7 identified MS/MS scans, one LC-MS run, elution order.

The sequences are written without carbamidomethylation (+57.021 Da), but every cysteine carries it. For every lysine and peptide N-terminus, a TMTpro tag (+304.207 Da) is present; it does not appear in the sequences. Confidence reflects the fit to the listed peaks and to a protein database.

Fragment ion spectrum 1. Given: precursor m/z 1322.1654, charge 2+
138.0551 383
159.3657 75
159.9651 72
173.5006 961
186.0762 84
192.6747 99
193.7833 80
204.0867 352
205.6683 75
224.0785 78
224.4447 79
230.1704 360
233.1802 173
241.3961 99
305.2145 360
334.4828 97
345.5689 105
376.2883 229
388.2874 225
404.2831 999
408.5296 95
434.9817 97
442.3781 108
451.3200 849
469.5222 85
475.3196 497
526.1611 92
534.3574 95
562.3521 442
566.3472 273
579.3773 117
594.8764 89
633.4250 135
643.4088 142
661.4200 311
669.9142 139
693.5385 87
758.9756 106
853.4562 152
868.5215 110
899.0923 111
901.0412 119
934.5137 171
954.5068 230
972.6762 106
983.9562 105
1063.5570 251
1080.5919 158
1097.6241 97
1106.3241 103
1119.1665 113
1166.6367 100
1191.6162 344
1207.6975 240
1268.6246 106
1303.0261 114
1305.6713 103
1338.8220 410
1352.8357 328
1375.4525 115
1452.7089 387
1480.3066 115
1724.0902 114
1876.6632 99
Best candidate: VASVGSEEQPSGGAETGTEDK (secure)
Peak labels:
ion	m/z
whole tag	305.2145
a1	376.2883
b1	404.2831
y1	451.3200
b2	475.3196
a3	534.3574
b3	562.3521
y2	566.3472
a4	633.4250
b4-H2O	643.4088
b4	661.4200
y5	853.4562
b7	934.5137
y6	954.5068
b8	1063.5570
b9	1191.6162
y10	1268.6246
y12	1452.7089

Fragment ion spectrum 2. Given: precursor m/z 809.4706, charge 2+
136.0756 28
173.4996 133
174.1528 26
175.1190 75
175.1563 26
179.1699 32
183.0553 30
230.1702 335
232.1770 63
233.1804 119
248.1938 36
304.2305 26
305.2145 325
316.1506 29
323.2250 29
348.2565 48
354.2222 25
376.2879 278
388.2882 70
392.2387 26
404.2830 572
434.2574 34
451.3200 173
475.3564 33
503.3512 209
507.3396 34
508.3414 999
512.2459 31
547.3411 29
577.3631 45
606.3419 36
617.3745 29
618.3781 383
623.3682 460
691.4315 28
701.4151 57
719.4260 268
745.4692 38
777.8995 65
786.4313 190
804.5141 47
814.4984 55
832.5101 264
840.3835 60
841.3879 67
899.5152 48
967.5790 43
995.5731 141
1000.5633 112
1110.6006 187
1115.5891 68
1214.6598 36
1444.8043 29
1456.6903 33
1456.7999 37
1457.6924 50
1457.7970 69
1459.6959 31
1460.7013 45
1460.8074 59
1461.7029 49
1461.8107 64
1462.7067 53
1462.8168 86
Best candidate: VVDTLYDGK (secure)
Peak labels:
ion	m/z
immonium Y	136.0756
whole tag	305.2145
VDT internal	316.1506
a1	376.2879
b1	404.2830
y1	451.3200
a2	475.3564
b2	503.3512
y2	508.3414
y3-NH3	606.3419
b3	618.3781
y3	623.3682
a4	691.4315
b4-H2O	701.4151
b4	719.4260
y4	786.4313
a5	804.5141
b5-H2O	814.4984
b5	832.5101
y5	899.5152
a6	967.5790
b6	995.5731
y6	1000.5633
b7	1110.6006
y7	1115.5891
y8	1214.6598

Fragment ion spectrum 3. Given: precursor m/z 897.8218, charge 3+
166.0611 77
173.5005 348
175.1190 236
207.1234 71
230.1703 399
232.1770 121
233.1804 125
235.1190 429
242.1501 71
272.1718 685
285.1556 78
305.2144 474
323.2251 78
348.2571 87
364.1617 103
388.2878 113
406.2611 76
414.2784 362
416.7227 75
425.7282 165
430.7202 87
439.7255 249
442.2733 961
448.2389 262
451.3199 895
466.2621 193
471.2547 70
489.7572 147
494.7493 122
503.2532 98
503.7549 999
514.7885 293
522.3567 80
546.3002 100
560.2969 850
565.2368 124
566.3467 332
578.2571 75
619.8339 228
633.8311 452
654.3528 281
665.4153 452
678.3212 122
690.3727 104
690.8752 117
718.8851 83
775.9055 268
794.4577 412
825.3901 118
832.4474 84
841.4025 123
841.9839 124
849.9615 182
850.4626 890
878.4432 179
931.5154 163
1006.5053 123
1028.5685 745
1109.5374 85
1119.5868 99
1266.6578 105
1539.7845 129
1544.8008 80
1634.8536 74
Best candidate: HPDSHQLFIGNLPHEVDK (secure)
Peak labels:
ion	m/z
PH-CO internal	207.1234
PH internal	235.1190
QL internal	242.1501
IGN internal	285.1556
whole tag	305.2144
PHE internal	364.1617
a1	414.2784
b5-H2O++	430.7202
b5++	439.7255
b1	442.2733
y1	451.3199
y5++	466.2621
b6-H2O++	494.7493
b6++	503.7549
y6++	514.7885
b7++	560.2969
PDSHQ internal	565.2368
y2	566.3467
PHEVD internal	578.2571
y8-NH3++	619.8339
b8++	633.8311
b3	654.3528
y3	665.4153
PDSHQL internal	678.3212
b9++	690.3727
b9++ isotope	690.8752
b10++	718.8851
b11++	775.9055
y4	794.4577
b12++	832.4474
b5	878.4432
y5	931.5154
b6	1006.5053
y6	1028.5685
b7	1119.5868
b8	1266.6578

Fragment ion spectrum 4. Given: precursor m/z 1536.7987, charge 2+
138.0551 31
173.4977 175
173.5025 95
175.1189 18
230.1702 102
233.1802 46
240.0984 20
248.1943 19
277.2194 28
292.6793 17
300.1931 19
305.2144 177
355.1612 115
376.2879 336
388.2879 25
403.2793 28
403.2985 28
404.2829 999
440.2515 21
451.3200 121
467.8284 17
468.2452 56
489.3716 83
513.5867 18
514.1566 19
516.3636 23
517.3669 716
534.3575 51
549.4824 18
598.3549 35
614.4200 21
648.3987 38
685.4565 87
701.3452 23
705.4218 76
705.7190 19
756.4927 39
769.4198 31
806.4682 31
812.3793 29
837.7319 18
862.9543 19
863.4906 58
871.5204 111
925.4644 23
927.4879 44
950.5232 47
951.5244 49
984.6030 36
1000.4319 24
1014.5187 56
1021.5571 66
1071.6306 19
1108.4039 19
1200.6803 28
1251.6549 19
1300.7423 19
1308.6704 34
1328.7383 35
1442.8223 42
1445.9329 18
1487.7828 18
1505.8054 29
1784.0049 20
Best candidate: VIPAADLSEQISTAGTEASGTGNM[+15.9949]K (secure)
Peak labels:
ion	m/z
whole tag	305.2144
PAAD internal	355.1612
a1	376.2879
b1	404.2829
y1	451.3200
PAADL internal	468.2452
a2	489.3716
b2	517.3669
y2-CH4SO	534.3575
y2	598.3549
b3	614.4200
y3-CH4SO	648.3987
b4	685.4565
y4-CH4SO	705.4218
b5	756.4927
y4	769.4198
y5-CH4SO	806.4682
y6-CH4SO	863.4906
b6	871.5204
y6	927.4879
y7-CH4SO	950.5232
y7-CH4SO isotope	951.5244
b7	984.6030
y7	1014.5187
y8-CH4SO	1021.5571
b8	1071.6306
b9	1200.6803
y10-CH4SO	1251.6549
a10	1300.7423
y11-CH4SO	1308.6704
b10	1328.7383

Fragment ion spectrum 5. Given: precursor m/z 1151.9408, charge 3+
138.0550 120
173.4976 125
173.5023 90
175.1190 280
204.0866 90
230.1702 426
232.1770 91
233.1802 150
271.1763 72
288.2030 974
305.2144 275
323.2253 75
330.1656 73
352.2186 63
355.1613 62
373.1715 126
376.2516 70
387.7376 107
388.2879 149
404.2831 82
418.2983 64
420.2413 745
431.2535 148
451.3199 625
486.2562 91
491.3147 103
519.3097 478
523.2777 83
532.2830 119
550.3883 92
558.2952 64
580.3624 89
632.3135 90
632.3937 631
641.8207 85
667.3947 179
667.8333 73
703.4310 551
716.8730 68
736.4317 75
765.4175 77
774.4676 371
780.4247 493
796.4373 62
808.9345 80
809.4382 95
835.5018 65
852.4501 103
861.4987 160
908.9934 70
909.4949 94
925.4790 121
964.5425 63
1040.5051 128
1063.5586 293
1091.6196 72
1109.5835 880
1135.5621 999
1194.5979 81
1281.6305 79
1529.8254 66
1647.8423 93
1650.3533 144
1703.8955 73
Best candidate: DVLAASSDMSAATLLSSGKDEESEK (secure)
Peak labels:
ion	m/z
whole tag	305.2144
b1	420.2413
y1	451.3199
a2	491.3147
b2	519.3097
y2	580.3624
b3	632.3937
y3	667.3947
b4	703.4310
y8++	765.4175
b5	774.4676
y4	796.4373
y9++	808.9345
y9++ isotope	809.4382
y10++	852.4501
b6	861.4987
y11++	908.9934
y11++ isotope	909.4949
y5	925.4790
y6	1040.5051
b8	1063.5586
b9	1194.5979
b10	1281.6305
y8	1529.8254
y10	1703.8955

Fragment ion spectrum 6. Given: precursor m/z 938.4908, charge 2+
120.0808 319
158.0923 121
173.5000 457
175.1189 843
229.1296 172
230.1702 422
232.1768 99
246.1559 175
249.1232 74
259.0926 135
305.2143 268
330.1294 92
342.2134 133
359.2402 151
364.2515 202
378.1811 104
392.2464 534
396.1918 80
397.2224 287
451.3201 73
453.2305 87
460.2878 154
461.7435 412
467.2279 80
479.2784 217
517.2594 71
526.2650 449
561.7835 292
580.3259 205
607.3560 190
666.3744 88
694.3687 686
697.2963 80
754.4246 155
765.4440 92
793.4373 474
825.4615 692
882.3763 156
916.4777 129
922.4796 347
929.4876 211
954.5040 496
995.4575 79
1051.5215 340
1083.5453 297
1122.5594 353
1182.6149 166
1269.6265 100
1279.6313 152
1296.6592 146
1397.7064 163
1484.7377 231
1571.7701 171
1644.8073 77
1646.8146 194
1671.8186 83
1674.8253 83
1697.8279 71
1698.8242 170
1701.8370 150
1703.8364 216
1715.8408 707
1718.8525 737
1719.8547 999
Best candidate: SSTNVEEAFFTLAR (secure)
Peak labels:
ion	m/z
immonium F	120.0808
y1-NH3	158.0923
y1	175.1189
y2-NH3	229.1296
y2	246.1559
FT internal	249.1232
EE internal	259.0926
whole tag	305.2143
EEA internal	330.1294
y3-NH3	342.2134
y3	359.2402
a1	364.2515
FFT-H2O internal	378.1811
b1	392.2464
FFT internal	396.1918
y4	460.2878
AFFT internal	467.2279
b2	479.2784
b3	580.3259
y5	607.3560
a4	666.3744
b4	694.3687
y6	754.4246
a5	765.4440
b5	793.4373
y7	825.4615
b6	922.4796
precursor-H2O++	929.4876
y8	954.5040
b7	1051.5215
y9	1083.5453
b8	1122.5594
y10	1182.6149
b9	1269.6265
y11-NH3	1279.6313
y11	1296.6592
y12	1397.7064
y13	1484.7377

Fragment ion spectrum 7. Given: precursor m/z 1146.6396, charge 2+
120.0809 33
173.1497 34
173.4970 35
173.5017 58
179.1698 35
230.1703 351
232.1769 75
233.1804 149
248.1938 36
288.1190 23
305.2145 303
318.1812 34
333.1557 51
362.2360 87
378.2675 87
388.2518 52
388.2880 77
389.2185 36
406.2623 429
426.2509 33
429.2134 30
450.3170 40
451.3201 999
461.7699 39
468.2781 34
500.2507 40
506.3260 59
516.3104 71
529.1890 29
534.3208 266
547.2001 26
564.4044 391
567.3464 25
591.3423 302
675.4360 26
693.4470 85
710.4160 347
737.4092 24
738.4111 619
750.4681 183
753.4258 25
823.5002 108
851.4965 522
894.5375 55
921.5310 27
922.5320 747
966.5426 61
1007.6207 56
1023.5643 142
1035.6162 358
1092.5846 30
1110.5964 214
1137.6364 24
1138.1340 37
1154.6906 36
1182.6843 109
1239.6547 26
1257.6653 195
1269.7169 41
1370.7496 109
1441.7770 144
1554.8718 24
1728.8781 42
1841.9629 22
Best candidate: TQGFLALFSGDTGEIK (secure)
Peak labels:
ion	m/z
immonium F	120.0809
TGE internal	288.1190
whole tag	305.2145
GFL internal	318.1812
QGF internal	333.1557
a1	378.2675
GFLA internal	389.2185
b1	406.2623
y1	451.3201
a2	506.3260
b2-H2O	516.3104
b2	534.3208
y2	564.4044
b3	591.3423
y3-H2O	675.4360
y3	693.4470
a4	710.4160
b4	738.4111
y4	750.4681
a5	823.5002
b5	851.4965
a6	894.5375
b6	922.5320
y6	966.5426
a7	1007.6207
y7	1023.5643
b7	1035.6162
y8-H2O	1092.5846
y8	1110.5964
precursor-H2O++	1137.6364
precursor-NH3++	1138.1340
a8	1154.6906
b8	1182.6843
y9-H2O	1239.6547
y9	1257.6653
b9	1269.7169
y10	1370.7496
b11	1441.7770
y12	1554.8718
b14	1728.8781
b15	1841.9629

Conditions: Species sampled: Rattus norvegicus. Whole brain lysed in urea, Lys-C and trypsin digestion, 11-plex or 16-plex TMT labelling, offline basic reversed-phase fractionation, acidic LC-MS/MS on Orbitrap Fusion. The digesting enzyme was trypsin. The fragmentation method was HCD, and the measurements were made on Orbitrap Fusion.